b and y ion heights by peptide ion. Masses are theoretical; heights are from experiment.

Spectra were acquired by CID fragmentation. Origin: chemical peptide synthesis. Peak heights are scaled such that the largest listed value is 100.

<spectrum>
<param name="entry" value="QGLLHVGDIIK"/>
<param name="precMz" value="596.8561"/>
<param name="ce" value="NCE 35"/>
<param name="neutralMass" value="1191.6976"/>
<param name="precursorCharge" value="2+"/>
<MZ>373.2809 545.3293 644.3978 781.4567</MZ>
<intensity>100 50 50 100</intensity>
<ann>"y3" "y5" "y6" "y7"</ann>
</spectrum>

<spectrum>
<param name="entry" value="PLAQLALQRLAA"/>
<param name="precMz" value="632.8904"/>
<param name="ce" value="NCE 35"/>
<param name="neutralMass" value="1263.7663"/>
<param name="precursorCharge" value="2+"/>
<MZ>211.1441 282.1812 410.2398 430.2773 496.3060 523.3239 552.8480 558.3358 584.3641 588.3666 594.3610 671.4199 707.4450 742.4570 835.5036 855.5411 983.5997 991.6047 1054.6367 1104.6888 1167.7208</MZ>
<intensity>6 5 9 11 63 12 71 13 2 100 12 17 6 26 7 11 7 6 12 2 1</intensity>
<ann>"b2" "b3" "b4" "y4" "b9^2" "b5" "b10^2" "y5" "y11^2" "b11^2" "b6" "y6" "b7" "y7" "b8" "y8" "y9" "b9" "y10" "b10" "y11"</ann>
</spectrum>

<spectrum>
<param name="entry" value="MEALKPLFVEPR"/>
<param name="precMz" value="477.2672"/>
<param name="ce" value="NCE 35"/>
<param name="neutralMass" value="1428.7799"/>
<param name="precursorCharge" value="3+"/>
<MZ>175.1190 201.1108 250.6450 261.0904 272.1717 324.1792 332.1275 335.6833 380.7213 392.2253 401.2143 429.2476 445.2115 465.7595 493.2951 500.2827 515.2937 549.8372 573.3065 579.8150 585.3557 647.3511 649.8770 670.3593 760.4352 783.4433 857.4880 930.5117</MZ>
<intensity>1 5 22 7 29 75 2 67 1 36 55 67 4 65 1 100 34 2 54 24 5 68 5 7 5 55 3 14</intensity>
<ann>"y1" "y3^2" "y4^2" "b2" "y2" "y5^2" "b3" "b6^2" "y6^2" "b7^2" "y3" "y7^2" "b4" "b8^2" "y8^2" "y4" "b9^2" "y9^2" "b5" "b10^2" "y10^2" "y5" "y11^2" "b6" "y6" "b7" "y7" "b8"</ann>
</spectrum>

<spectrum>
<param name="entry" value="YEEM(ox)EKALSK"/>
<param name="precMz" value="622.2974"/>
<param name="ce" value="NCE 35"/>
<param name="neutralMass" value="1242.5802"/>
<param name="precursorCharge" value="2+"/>
<MZ>234.1448 293.1132 347.2289 418.2660 422.1558 476.2444 540.7657 546.3610 569.1912 675.4036 698.2338 822.4390 826.3287 897.3658 951.4816 1010.4500 1080.5242 1097.4819</MZ>
<intensity>42 53 16 37 21 100 42 37 11 26 16 32 16 26 74 53 5 37</intensity>
<ann>"y2" "b2" "y3" "y4" "b3" "y8^2" "y9^2" "y5" "b4" "y6" "b5" "y7" "b6" "b7" "y8" "b8" "y9" "b9"</ann>
</spectrum>

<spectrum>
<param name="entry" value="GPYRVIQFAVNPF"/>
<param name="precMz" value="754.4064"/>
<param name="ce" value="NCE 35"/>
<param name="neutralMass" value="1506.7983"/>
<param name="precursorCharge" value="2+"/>
<MZ>263.1390 318.1448 343.7029 377.1819 474.2459 476.2504 481.2664 516.7849 547.2875 566.3191 573.3143 595.8376 623.3406 671.8669 677.3693 686.3984 694.3559 814.4570 822.4145 935.4985 961.5254 1032.5625 1034.5669 1131.6310 1245.6738 1353.7313</MZ>
<intensity>63 2 3 37 4 5 2 3 10 13 5 1 16 17 3 21 15 19 9 1 21 21 2 76 100 1</intensity>
<ann>"y2" "b3" "b6^2" "y3" "b4" "y4" "b8^2" "b9^2" "y5" "b10^2" "b5" "y10^2" "b11^2" "b12^2" "y11^2" "b6" "y6" "b7" "y7" "y8" "b8" "b9" "y9" "b10" "b11" "y11"</ann>
</spectrum>

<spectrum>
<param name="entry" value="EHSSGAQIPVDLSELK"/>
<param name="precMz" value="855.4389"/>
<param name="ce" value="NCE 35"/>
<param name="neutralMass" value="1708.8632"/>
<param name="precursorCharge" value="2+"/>
<MZ>260.1969 267.1088 354.1408 405.6907 476.2715 569.2314 571.3268 589.3555 635.3561 661.3228 697.2900 704.3825 722.3881 725.8441 782.3861 790.9175 803.4509 810.3741 900.5037 907.4268 1006.4952 1013.5878 1121.5222 1141.6464 1212.6835 1234.6062 1269.7048 1321.6383 1356.7369 1443.7689 1450.6809 1563.7649</MZ>
<intensity>1 4 2 2 6 7 2 16 4 3 12 7 3 4 6 12 1 50 100 2 5 18 7 12 3 3 8 2 8 21 3 3</intensity>
<ann>"y2" "b2" "b3" "b8^2" "y4" "b6" "y10^2" "y5" "y12^2" "b13^2" "b7" "y6" "y14^2" "b14^2" "b15^2" "y15^2" "y7" "b8" "y8" "b9" "b10" "y9" "b11" "y10" "y11" "b12" "y12" "b13" "y13" "y14" "b14" "b15"</ann>
</spectrum>

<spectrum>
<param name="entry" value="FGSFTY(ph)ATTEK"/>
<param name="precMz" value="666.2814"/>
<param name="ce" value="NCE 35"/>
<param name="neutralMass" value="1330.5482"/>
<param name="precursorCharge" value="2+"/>
<MZ>205.0972 275.1476 276.1554 292.1292 377.2031 439.1976 447.1862 478.2508 520.7205 540.2453 549.2878 564.2365 592.7472 783.2750 792.3175 854.3121 893.3652 955.3597 1040.4336 1056.4073 1127.4657 1184.4871 1185.4500</MZ>
<intensity>7 3 4 18 11 8 8 16 19 7 32 16 7 6 59 10 100 4 42 2 17 8 10</intensity>
<ann>"b2" "y5^2" "y2" "b3" "y3" "b4" "y7^2" "y4" "y8^2" "b5" "y5" "y9^2" "y10^2" "b6" "y6" "b7" "y7" "b8" "y8" "b9" "y9" "y10" "b10"</ann>
</spectrum>

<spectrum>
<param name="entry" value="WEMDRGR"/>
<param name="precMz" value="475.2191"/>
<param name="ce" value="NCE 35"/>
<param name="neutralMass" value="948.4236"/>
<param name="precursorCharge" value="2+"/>
<MZ>175.1190 232.1404 252.1379 316.1292 317.6581 382.1794 388.2415 447.1697 503.2685 562.1966 634.3090 775.3192</MZ>
<intensity>3 100 4 10 25 3 18 16 1 7 2 2</intensity>
<ann>"y1" "y2" "y4^2" "b2" "y5^2" "y6^2" "y3" "b3" "y4" "b4" "y5" "b6"</ann>
</spectrum>

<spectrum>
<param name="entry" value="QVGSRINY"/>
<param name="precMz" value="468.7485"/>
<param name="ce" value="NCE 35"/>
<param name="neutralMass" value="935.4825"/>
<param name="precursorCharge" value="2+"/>
<MZ>182.0812 228.1343 283.1583 296.1241 321.1901 326.6743 355.1850 372.1878 378.2116 404.7192 409.2082 528.2889 565.3093 641.3729 652.3413 709.3628 755.4158 808.4312</MZ>
<intensity>100 33 3 61 5 5 61 2 41 12 17 16 12 6 8 98 41 2</intensity>
<ann>"y1" "b2" "y4^2" "y2" "b6^2" "y5^2" "y6^2" "b4" "b7^2" "y7^2" "y3" "b5" "y4" "b6" "y5" "y6" "b7" "y7"</ann>
</spectrum>

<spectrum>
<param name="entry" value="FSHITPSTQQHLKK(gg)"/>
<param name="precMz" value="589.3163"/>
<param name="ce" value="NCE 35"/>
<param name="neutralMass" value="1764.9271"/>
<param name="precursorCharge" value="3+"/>
<MZ>320.2005 372.1666 389.2507 485.2507 498.7829 500.2484 502.3347 542.2989 564.2776 632.8071 639.3937 641.3491 689.3491 697.8912 766.4206 767.4523 770.3832 809.9366 895.5108</MZ>
<intensity>4 21 8 19 8 6 10 10 6 12 12 100 10 60 17 6 6 4 2</intensity>
<ann>"y4^2" "b3" "y2" "b4" "y7^2" "b9^2" "y3" "y8^2" "b10^2" "b11^2" "y4" "y10^2" "b12^2" "y11^2" "y12^2" "y5" "b7" "y13^2" "y6"</ann>
</spectrum>

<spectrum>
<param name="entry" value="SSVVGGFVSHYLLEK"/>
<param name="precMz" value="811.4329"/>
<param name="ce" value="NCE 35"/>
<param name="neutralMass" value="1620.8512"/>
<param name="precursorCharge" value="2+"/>
<MZ>274.1397 276.1554 373.2082 389.2395 430.2296 487.2511 494.7767 502.3235 568.3110 596.8217 617.3168 625.3324 634.3195 665.3868 674.8666 724.4008 733.3879 767.9169 802.4457 889.4778 957.4789 988.5462 1120.5422 1135.6146 1192.6361 1233.6262 1249.6576 1346.7103 1348.7260 1447.7944 1475.7529</MZ>
<intensity>8 5 5 12 3 1 2 13 4 10 3 51 5 22 88 30 4 7 45 76 10 52 15 23 40 22 100 23 22 1 18</intensity>
<ann>"b3" "y2" "b4" "y3" "b5" "b6" "y8^2" "y4" "y9^2" "y10^2" "b12^2" "y11^2" "b7" "y5" "y12^2" "y13^2" "b8" "y14^2" "y6" "y7" "b10" "y8" "b11" "y9" "y10" "b12" "y11" "b13" "y12" "y13" "b14"</ann>
</spectrum>

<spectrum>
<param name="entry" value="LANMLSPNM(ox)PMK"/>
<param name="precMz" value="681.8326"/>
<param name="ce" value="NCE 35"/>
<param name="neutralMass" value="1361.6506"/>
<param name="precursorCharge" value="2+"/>
<MZ>299.1714 367.1722 375.2061 430.2119 467.2303 522.2415 543.2960 589.7720 625.2905 630.3279 636.2844 727.3807 733.3372 820.3692 841.4236 933.4532 988.4590 1064.4938 1178.5366 1216.5522</MZ>
<intensity>8 1 19 10 4 2 30 12 4 16 3 2 57 100 2 34 14 6 2 4</intensity>
<ann>"b3" "y6^2" "y3" "b4" "y8^2" "y4" "b5" "y10^2" "y11^2" "b6" "y5" "b7" "y6" "y7" "b8" "y8" "b9" "y9" "y10" "b11"</ann>
</spectrum>